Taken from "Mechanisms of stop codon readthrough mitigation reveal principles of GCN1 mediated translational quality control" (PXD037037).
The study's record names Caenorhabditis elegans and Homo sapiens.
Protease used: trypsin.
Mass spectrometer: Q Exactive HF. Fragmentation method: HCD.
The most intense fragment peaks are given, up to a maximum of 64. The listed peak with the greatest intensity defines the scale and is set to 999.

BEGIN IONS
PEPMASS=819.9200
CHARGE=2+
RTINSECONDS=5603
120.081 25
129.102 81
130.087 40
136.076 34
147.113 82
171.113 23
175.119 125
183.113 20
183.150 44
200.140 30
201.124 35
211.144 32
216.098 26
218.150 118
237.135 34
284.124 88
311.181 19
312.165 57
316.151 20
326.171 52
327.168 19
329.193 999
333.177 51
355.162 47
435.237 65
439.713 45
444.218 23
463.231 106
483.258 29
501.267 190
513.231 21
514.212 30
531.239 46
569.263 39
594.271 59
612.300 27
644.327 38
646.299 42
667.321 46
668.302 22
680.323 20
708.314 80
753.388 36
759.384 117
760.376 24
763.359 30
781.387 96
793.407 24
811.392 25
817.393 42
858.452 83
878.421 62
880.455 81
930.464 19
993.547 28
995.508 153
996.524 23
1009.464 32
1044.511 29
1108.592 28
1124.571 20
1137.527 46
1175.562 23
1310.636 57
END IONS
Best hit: LSDTNIHVLMADPGR (confidence 0.99)
Calculated mass: 1637.8195 Da
Mass error: +3.6 ppm
Matched intensity: 57%
Bonds covered: 11 of 14
Peak identities:
* 175.119 = y1
* 183.113 = b2-H2O
* 201.124 = b2
* 216.098 = TN internal
* 237.135 = HV internal
* 284.124 = ADP internal
* 311.181 = y3-H2O
* 312.165 = y3-NH3
* 316.151 = b3
* 329.193 = y3
* 444.218 = y4
* 513.231 = b5-H2O
* 514.212 = b5-NH3
* 531.239 = b5
* 644.327 = b6
* 646.299 = y6
* 753.388 = a7
* 759.384 = y7
* 781.387 = b7
* 858.452 = y8
* 880.455 = b8
* 993.547 = b9
* 995.508 = y9
* 1108.592 = y10
* 1124.571 = b10
* 1310.636 = b12